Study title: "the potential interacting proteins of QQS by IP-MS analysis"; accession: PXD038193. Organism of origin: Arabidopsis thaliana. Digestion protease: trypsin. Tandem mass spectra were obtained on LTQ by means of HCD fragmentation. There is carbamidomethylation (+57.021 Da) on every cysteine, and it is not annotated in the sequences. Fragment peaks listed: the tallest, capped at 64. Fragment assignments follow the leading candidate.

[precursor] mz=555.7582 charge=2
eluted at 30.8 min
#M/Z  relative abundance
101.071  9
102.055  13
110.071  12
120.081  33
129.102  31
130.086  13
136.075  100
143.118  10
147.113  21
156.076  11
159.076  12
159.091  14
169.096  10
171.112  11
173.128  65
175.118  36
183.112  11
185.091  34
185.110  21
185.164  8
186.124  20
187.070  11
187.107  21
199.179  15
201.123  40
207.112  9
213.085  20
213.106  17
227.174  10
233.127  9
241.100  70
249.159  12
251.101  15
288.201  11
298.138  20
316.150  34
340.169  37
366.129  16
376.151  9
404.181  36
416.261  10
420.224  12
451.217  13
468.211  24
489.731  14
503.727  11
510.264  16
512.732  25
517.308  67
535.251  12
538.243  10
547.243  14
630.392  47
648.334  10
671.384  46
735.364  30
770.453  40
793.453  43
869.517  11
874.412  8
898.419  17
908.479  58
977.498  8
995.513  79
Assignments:
y1 +K: 147.113
y3 +WS: 420.224
y4 +D: 535.251
y5 +I: 648.334
y6 +S: 735.364
y7 +Y: 898.419
b2 +DP: 213.085
b3 +Y: 376.151
y1-H2O: 129.102
y1-NH3: 130.086
y8-NH3 2+: 489.731
a2: 185.091
p-NH3 2+: 547.243
int. SID-H2O: 298.138
int. SID: 316.150
imm Y: 136.075
imm W: 159.091
Possible identities:
1. DPYSIDWSK: 0.99
Chemical formula: C51H71N11O17; Mass error: -1.0 ppm; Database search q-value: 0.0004; Measured neutral mass: 1109.502 Da